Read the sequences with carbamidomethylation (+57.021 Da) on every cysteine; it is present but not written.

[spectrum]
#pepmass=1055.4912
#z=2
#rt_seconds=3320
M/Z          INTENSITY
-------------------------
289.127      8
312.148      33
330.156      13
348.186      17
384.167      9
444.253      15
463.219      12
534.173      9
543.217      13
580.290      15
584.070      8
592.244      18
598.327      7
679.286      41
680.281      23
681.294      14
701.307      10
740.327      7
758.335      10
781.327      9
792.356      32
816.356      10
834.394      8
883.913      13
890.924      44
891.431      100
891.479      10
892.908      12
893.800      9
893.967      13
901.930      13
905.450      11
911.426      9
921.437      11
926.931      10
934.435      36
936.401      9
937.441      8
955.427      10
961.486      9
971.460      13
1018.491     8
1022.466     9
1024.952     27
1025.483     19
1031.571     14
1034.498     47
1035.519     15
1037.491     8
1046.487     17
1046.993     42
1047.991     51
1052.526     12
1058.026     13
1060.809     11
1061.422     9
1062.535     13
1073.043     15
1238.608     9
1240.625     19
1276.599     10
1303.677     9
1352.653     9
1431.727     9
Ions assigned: none
Proposed peptides: none found
Observed mass: 2108.968 Da

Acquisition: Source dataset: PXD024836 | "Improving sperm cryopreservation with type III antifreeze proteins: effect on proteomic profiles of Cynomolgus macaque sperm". The enzyme used for digestion was trypsin. Measured on timsTOF Pro.